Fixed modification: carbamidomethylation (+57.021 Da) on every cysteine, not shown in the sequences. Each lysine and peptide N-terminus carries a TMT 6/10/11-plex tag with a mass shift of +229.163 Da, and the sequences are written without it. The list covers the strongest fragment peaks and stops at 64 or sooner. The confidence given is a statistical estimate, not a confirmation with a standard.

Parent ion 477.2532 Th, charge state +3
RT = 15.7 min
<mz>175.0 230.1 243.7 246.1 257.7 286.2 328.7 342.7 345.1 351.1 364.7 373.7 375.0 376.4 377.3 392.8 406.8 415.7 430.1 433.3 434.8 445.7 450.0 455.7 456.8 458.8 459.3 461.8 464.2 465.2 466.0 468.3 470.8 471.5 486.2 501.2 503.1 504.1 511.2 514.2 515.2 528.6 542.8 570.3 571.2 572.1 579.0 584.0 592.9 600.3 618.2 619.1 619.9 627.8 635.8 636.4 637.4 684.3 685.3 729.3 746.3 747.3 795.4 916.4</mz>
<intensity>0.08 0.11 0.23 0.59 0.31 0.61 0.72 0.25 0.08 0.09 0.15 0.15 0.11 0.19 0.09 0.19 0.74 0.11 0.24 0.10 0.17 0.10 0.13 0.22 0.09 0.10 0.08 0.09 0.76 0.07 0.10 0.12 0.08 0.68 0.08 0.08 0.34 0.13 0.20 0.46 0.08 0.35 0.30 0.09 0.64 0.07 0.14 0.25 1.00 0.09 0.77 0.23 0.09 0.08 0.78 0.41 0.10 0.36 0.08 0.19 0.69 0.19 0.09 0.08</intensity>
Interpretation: FHGLQDQEAR
Est. probability: 0.99
Mods: only the fixed ones
Elemental formula: C59[13C]4H97N18[15N]O19
Mass error: +4.5 ppm
Protein: Lysine--tRNA ligase (lysS, Q8XD57)
Organism: Escherichia coli
Observed mass: 1428.738 Da
Matched peaks:
175.0 y1
246.1 y2
257.7 b2^2
286.2 b3^2
342.7 b4^2
373.7 y6^2
406.8 b5^2
430.1 y7^2
458.8 y8^2
464.2 b6^2
471.5 precursor-H2O^3
503.1 y4
504.1 y4+i
514.2 b2
515.2 b2+i
528.6 b7^2
571.2 b3
572.1 b3+i
592.9 b8^2
618.2 y5
619.1 y5+i
684.3 b4
685.3 b4+i
729.3 y6-NH3
746.3 y6
747.3 y6+i
916.4 y8

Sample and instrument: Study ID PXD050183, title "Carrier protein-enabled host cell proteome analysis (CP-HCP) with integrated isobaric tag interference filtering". The sample was prepared from Escherichia coli. Sample details: strain: DH5-alpha; material: cell lysate digest; medium: LB broth. For digestion, trypsin was used. Mass spectrometer Orbitrap Fusion, fragmentation CID. The fragment scans are low resolution (about ±0.5 m/z).